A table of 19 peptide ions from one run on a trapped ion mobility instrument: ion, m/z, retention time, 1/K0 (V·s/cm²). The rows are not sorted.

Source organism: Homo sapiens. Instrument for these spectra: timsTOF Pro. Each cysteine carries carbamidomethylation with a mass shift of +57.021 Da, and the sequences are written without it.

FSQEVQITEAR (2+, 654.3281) RT 39.9 min; 1/K0 = 0.933
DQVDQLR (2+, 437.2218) RT 24.3 min; 1/K0 = 0.789
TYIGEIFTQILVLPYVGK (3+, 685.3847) RT 110.4 min; 1/K0 = 0.947
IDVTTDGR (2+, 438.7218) RT 24.0 min; 1/K0 = 0.789
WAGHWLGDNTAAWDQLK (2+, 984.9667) RT 69.7 min; 1/K0 = 1.155
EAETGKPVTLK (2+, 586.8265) RT 19.6 min; 1/K0 = 0.904
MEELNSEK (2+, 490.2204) RT 18.5 min; 1/K0 = 0.832
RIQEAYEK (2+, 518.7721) RT 7.9 min; 1/K0 = 0.870
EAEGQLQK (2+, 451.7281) RT 4.5 min; 1/K0 = 0.790
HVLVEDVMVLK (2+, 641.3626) RT 60.9 min; 1/K0 = 0.967
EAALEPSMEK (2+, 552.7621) RT 31.9 min; 1/K0 = 0.891
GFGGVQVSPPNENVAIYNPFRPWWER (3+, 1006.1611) RT 93.7 min; 1/K0 = 1.031
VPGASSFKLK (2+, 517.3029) RT 49.6 min; 1/K0 = 0.862
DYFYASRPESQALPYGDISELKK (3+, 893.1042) RT 64.6 min; 1/K0 = 1.091
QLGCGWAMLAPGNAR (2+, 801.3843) RT 66.1 min; 1/K0 = 1.061
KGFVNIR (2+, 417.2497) RT 23.9 min; 1/K0 = 0.807
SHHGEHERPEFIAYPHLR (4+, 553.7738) RT 33.0 min; 1/K0 = 0.862
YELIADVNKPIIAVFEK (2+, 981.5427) RT 83.9 min; 1/K0 = 1.226
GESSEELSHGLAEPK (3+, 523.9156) RT 32.0 min; 1/K0 = 0.803